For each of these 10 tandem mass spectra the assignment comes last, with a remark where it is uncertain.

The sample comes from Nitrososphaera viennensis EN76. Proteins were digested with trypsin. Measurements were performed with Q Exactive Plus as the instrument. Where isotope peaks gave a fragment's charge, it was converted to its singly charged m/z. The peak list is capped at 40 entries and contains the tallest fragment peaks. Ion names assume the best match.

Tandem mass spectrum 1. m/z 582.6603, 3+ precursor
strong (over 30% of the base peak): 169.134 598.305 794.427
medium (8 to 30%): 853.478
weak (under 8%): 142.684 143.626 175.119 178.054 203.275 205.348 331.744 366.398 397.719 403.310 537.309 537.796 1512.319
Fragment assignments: y1 = 175.119 | y5 = 598.305 | y7 = 794.427 | y7^2 = 397.719 | b9 = 853.478
Best candidate: GSIADKAPIVPVSAQHR (90%)

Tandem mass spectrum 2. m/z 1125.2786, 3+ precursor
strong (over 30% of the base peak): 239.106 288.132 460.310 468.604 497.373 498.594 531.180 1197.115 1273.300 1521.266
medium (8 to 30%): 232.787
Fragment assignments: y4 = 460.310 | b2 = 288.132
Best candidate: TWVSPTEIVKELVENAFDEDATKVLVTVLK (60%)

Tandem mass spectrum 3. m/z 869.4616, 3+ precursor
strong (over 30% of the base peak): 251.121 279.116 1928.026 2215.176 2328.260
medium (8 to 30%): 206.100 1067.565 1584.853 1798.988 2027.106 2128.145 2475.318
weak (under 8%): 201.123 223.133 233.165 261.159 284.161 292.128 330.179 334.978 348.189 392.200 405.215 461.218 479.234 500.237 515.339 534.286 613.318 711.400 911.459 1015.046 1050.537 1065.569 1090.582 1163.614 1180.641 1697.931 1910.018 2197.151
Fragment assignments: y4 = 515.339 | y8 = 1067.565 | y8^2 = 534.286 | y9 = 1180.641 | y11^2 = 711.400 | y12 = 1584.853 | y13 = 1697.931 | y14 = 1798.988 | y15 = 1928.026 | y16 = 2027.106 | y17 = 2128.145 | y18 = 2215.176 | y19 = 2328.260 | y20 = 2475.318 | b2 = 279.116 | b3 = 392.200 | b4 = 479.234 | y8-17 = 1050.537 | y9-17 = 1163.614 | y15-18 = 1910.018 | y18-18 = 2197.151 | b4-18 = 461.218 | a2 = 251.121 | int. IS = 201.123 | int. FI-28 = 233.165 | int. FI = 261.159 | int. YQ = 292.128 | int. IYQ = 405.215
Best candidate: MFISTVETIYQIIPYYEALRR (99%)

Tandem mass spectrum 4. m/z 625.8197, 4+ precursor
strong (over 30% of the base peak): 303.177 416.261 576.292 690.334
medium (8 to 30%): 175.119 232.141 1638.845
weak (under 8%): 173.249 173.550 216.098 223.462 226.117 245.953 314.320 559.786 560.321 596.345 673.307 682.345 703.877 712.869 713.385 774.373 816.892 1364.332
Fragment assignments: y1 = 175.119 | y2 = 232.141 | y3 = 303.177 | y4 = 416.261 | y5 = 576.292 | y6 = 690.334 | b15 = 1638.845 | y6-17 = 673.307 | b13-18^2 = 703.877 | int. NT = 216.098 | int. PQ = 226.117
Best candidate: ADNNNTKKPQTIVVDATNC(cam)IAGR (90%)

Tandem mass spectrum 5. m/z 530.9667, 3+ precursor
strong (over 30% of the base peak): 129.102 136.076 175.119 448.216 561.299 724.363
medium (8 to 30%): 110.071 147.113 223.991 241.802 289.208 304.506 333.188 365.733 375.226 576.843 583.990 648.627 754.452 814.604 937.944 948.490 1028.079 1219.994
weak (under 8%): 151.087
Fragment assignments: y1 = 175.119 | y3 = 333.188 | y4 = 448.216 | y5 = 561.299 | y6 = 724.363 | b7 = 754.452 | Imm-Y = 136.076
Best candidate: VVKEAINLYLDSAR (90%)

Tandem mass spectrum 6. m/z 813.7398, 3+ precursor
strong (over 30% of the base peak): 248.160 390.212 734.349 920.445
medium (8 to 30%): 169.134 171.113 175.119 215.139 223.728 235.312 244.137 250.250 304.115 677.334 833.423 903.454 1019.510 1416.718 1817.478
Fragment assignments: y3 = 390.212 | y6 = 677.334 | y7 = 734.349 | y8 = 833.423 | y9 = 920.445 | y10 = 1019.510 | b3 = 304.115 | int. IT = 215.139
Best candidate: STDITIKGSPGSFEVSVGTGEWGK (90%)

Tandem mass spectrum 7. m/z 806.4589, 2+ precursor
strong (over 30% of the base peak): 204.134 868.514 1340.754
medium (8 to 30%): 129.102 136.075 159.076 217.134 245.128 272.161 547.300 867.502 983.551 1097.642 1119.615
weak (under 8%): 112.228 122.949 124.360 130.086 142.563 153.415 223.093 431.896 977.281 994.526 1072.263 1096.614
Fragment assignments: y2 = 204.134 | y8 = 868.514 | y9 = 983.551 | y12 = 1340.754 | b2 = 159.076 | b3 = 272.161 | b9 = 994.526 | y1-18 = 129.102 | y1-17 = 130.086 | int. PF-28 = 217.134 | int. PF = 245.128
Best candidate: TGLPFIDHLITSIGK (90%)

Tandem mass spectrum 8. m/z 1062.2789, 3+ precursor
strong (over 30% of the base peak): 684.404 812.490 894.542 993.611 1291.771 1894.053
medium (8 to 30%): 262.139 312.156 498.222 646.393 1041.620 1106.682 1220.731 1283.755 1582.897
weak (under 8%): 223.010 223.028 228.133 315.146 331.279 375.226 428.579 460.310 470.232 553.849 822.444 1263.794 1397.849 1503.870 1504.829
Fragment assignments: y2 = 262.139 | y3 = 375.226 | y7 = 812.490 | y9 = 1041.620 | y11 = 1283.755 | y14 = 1582.897 | y17 = 1894.053 | b6 = 684.404 | b8 = 894.542 | b9 = 993.611 | b10 = 1106.682 | b10^2 = 553.849 | b11 = 1220.731 | b12 = 1291.771 | b12^2 = 646.393 | b14 = 1503.870 | int. LN = 228.133 | int. PDV = 312.156 | int. PDVGE = 498.222
Best candidate: RIVVTDPIVLNAPDVGEIEITKPINLIDK (90%)

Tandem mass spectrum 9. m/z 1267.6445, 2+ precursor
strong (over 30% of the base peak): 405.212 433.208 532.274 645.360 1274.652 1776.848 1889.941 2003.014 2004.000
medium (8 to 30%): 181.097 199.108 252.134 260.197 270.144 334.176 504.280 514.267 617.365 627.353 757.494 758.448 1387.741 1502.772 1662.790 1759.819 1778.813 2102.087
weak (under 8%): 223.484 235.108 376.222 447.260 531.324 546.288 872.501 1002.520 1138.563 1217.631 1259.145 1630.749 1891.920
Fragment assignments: y2 = 260.197 | y4 = 531.324 | y6 = 757.494 | y10 = 1217.631 | y11 = 1274.652 | y12 = 1387.741 | y13 = 1502.772 | y15 = 1776.848 | y16 = 1889.941 | y17 = 2003.014 | y18 = 2102.087 | b2 = 199.108 | b3 = 270.144 | b4 = 433.208 | b5 = 532.274 | b6 = 645.360 | b7 = 758.448 | b8 = 872.501 | b15 = 1662.790 | b2-18 = 181.097 | b3-18 = 252.134 | b5-18 = 514.267 | b6-18 = 627.353 | a4 = 405.212 | a5 = 504.280 | a6 = 617.365 | prec-17^2 = 1259.145 | int. AY = 235.108 | int. AYV = 334.176 | int. YVL = 376.222 | int. AYVL = 447.260 | y17+i = 2004.000
Best candidate: PTAYVLINC(cam)DLGSEEDIIRDLK (99%)

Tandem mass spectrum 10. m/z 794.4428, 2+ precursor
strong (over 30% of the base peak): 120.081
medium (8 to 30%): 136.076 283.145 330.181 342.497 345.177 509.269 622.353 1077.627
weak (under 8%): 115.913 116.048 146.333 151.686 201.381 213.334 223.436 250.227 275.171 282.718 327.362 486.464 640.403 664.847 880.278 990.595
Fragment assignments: y3 = 275.171 | y5 = 509.269 | y6 = 622.353 | y10 = 990.595 | y11 = 1077.627 | b3-18 = 330.181 | Imm-F = 120.081 | Imm-Y = 136.076
Best candidate: ISFYSAALILAYAGK (90%)